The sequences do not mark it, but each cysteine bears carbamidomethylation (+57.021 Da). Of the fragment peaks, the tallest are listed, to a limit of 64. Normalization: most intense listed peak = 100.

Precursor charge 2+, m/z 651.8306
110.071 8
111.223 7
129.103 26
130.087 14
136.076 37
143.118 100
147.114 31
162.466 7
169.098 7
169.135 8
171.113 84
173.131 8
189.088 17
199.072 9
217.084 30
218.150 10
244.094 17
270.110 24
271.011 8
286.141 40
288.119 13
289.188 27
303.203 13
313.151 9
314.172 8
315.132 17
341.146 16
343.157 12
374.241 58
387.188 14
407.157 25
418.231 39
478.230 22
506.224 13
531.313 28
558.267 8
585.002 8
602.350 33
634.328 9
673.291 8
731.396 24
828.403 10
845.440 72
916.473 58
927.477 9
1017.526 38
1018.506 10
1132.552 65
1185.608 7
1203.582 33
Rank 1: VADTANEALEAAK (confidence 0.99)
Modifications: none
Elemental formula: C54H91N15O22
Theoretical neutral mass: 1301.6463 Da
Error: +0.3 ppm
Intensity explained: 74%
From protein: Succinate--CoA ligase [GDP-forming] subunit beta, mitochondrial (SUCLG2, Q96I99)
Species: Homo sapiens
Measured neutral mass: 1301.647 Da
Stretches of unproven order: none
Assigned peaks:
* 143.118 = a_2
* 171.113 = b_2
* 845.440 = y_8
* 1132.552 = y_11
* 916.473 = y_9
* 286.141 = b_3
* 418.231 = y_4
* 1017.526 = y_10
* 1203.582 = y_12
* 602.350 = y_6
* 147.114 = y_1
* 217.084 = int. DT
* 531.313 = y_5
* 289.188 = y_3
* 129.103 = y_1-18
* 731.396 = y_7
* 270.110 = int. ADT-18
* 315.132 = int. ANE
* 189.088 = int. DT-28
* 244.094 = int. NE
* 387.188 = b_4
* 130.087 = y_1-17
* 288.119 = int. ADT
* 218.150 = y_2
* 828.403 = y_8-17
* 199.072 = int. DT-18
* 314.172 = int. EAL
* 558.267 = y_11-17^2+

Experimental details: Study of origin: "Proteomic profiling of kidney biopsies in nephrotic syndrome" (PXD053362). Source organism: Homo sapiens. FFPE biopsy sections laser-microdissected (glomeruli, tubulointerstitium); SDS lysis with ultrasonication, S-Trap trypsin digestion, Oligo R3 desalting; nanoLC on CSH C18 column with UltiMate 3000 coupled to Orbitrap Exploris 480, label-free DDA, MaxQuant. Experimental condition: material: laser-microdissected kidney biopsy tissue (FFPE); clinical group: idiopathic nephrotic syndrome. The protease used was trypsin. Fragmentation by HCD; spectra measured on Orbitrap Exploris 480.